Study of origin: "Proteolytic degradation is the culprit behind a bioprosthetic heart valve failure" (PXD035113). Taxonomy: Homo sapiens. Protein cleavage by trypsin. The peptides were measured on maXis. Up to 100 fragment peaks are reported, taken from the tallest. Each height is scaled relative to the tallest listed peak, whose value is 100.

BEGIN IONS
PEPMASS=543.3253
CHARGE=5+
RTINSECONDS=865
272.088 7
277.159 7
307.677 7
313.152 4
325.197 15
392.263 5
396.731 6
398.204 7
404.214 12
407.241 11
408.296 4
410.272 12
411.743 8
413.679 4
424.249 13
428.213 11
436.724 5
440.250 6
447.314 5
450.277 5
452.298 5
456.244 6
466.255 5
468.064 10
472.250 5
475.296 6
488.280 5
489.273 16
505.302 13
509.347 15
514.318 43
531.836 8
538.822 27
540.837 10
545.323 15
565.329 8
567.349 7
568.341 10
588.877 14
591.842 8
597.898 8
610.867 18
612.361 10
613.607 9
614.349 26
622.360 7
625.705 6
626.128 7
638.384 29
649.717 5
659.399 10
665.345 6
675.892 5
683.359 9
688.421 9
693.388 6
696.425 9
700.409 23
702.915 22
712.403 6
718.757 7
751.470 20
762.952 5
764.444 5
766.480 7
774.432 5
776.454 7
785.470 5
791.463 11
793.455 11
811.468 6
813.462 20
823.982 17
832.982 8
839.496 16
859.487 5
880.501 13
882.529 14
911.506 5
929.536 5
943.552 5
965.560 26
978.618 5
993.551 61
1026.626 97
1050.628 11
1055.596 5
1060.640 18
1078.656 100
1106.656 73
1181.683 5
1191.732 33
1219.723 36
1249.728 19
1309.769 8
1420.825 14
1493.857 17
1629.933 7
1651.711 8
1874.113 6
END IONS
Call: RPAVASARPSILPSKDVKPKPIADAK, 0.90
Modifications: none | Formula: C121H210N36O34 | Calculated mass: 2711.5810 Da | Precursor mass error: +3.3 ppm | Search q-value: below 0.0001 | Protein match: Microtubule-associated protein 4 (MAP4, P27816) | Protein positions: 755-780 | Observed mass: 2711.590 Da | Stretches of unproven order: R1-A3, V4-S10, P13-S14, V17-K18, P19-K20, P21-I22, A23-K26
Annotation: 404.214 is y_4 | 614.349 is y_6 | 307.677 is y_6(2+) | 839.496 is y_8 | 1181.683 is y_11 | 1309.769 is y_12 | 1493.857 is y_14 | 325.197 is b_3 | 993.551 is b_10 | 1106.656 is b_11 | 1219.723 is b_12 | 407.241 is b_12(3+) | 823.982 is b_16(2+) | 1874.113 is b_18 | 700.409 is b_20(3+) | 411.743 is y_8-NH3(2+) | 475.296 is y_9-H2O(2+) | 943.552 is y_18-H2O(2+) | 791.463 is b_8-H2O | 396.731 is b_8-NH3(2+) | 488.280 is b_10-H2O(2+) | 1629.933 is b_16-NH3 | 965.560 is a_10 | 1191.732 is a_12 | 410.272 is internal-KPIA | 428.213 is internal-PSKD | 440.250 is internal-DVKP